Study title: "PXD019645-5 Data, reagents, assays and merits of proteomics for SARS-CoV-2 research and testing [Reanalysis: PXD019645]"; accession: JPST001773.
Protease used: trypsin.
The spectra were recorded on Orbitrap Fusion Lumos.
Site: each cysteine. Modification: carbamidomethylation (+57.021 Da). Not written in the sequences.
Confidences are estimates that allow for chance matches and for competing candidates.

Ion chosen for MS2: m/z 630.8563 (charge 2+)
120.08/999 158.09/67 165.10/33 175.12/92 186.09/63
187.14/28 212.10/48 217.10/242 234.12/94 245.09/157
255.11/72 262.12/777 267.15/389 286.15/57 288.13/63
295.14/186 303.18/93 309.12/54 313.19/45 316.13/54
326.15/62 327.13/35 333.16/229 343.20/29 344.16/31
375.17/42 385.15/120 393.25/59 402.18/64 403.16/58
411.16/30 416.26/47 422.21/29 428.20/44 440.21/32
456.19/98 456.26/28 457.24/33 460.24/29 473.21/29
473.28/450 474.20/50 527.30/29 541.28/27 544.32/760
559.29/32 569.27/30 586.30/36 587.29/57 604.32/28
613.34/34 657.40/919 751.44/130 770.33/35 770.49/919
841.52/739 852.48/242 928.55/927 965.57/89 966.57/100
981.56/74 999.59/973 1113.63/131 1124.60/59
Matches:
1. FNASALLAGLGAR 99%
Modifications: none
Calculated mass: 1259.6986 Da
Share of listed intensity explained: 76%
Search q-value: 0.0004
Precursor neutral mass: 1259.698 Da
Residues whose order the peaks leave open: G11-A12
Ions assigned: 120.08 = F immonium, 158.09 = y1-NH3, 175.12 = y1, 186.09 = internal NA, 234.12 = a2, 245.09 = b2-NH3, 262.12 = b2, 286.15 = y3-NH3, 303.18 = y3, 316.13 = b3-NH3, 333.16 = b3, 343.20 = internal ASAL, 344.16 = internal NASA, 402.18 = b4-H2O, 403.16 = b4-NH3, 416.26 = y4, 456.26 = y5-NH3, 473.21 = b5-H2O, 473.28 = y5, 544.32 = y6, 586.30 = b6-H2O, 657.40 = y7, 770.49 = y8, 841.52 = y9, 928.55 = y10, 999.59 = y11, 1113.63 = y12